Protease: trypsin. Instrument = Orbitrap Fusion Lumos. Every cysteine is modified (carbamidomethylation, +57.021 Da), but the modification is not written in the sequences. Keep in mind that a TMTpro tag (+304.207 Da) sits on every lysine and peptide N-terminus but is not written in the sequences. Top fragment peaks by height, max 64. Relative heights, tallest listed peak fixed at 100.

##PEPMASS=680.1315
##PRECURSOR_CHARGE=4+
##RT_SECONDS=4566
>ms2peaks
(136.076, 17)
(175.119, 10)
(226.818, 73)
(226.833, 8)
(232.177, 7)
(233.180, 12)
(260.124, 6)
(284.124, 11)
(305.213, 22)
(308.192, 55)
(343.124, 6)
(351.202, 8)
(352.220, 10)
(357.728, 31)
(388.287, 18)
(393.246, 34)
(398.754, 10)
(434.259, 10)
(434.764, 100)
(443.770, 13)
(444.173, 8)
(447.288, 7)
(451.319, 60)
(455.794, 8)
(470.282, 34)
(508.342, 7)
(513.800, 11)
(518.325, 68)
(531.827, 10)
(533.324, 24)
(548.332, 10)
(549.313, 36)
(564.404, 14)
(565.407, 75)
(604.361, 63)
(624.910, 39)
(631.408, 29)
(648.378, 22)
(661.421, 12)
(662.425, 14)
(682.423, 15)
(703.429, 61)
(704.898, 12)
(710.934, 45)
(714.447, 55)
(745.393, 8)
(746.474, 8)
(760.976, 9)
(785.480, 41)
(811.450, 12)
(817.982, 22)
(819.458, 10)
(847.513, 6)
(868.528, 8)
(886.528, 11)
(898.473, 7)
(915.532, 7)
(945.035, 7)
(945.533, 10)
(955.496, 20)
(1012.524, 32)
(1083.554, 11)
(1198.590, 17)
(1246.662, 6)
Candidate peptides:
1. EVAVIKDGVDAGGSYVFVQR - almost certain
Modifications: only the fixed ones
Elemental formula: C110[13C]14H199N27[15N]4O36
Precursor mass error: -2.8 ppm
Explained intensity: 35%
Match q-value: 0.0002
Neutral mass: 2716.497 Da
Order not shown by the fragments: I5-K6, F17-Q19
Fragment matches:
604.361  b3+
703.429  b4+
710.934  b8++
624.910  b6++
549.313  y4+
1012.524  y9+
533.324  b2+
648.378  y5+
305.213  tag ion
817.982  b10++
955.496  y8+
136.076  imm. Y
1198.590  y11+
682.423  b7++
661.421  internal IKD
811.450  y6+
1083.554  y10+
175.119  y1+
434.259  b1+
945.533  b14-NH3++
898.473  y7+
945.035  b14-H2O++